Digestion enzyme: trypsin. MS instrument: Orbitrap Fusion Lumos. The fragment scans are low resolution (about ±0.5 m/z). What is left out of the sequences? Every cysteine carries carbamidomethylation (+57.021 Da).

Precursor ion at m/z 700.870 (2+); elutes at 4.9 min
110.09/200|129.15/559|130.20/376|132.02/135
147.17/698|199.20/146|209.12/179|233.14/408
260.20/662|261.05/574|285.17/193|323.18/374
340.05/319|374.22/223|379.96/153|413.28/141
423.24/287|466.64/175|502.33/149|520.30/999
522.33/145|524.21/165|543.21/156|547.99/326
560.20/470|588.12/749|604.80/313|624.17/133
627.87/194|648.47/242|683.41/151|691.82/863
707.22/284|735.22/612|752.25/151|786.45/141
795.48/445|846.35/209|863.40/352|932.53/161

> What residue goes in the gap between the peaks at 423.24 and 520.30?
The gap is 97.06, which matches proline (P), residue mass 97.05.

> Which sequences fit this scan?
EPNQHFKPYLK
Match confidence: 0.99

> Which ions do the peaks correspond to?
y1+ 147.17; y2+ 260.20; y3+ 423.24; y4+ 520.30; y5+ 648.47; y6+ 795.48; y7+ 932.53; y9++ 588.12; y1-H2O+ 129.15; y4-H2O+ 502.33; b2-H2O+ 209.12; b3-H2O+ 323.18; b7-H2O+ 863.40; a2+ 199.20; parent-H2O++ 691.82; imm(H) 110.09

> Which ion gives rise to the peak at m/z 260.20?
m/z 260.20: y2+, the last 2 residues (LK), charge 1+.

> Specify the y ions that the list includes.
y1, y2, y3, y4, y5, y6, y7 and y9.

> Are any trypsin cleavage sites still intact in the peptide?
Zero missed sites.

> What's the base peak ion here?
m/z 520.30 is due to y4+, that is, the last 4 residues (PYLK), charge 1+.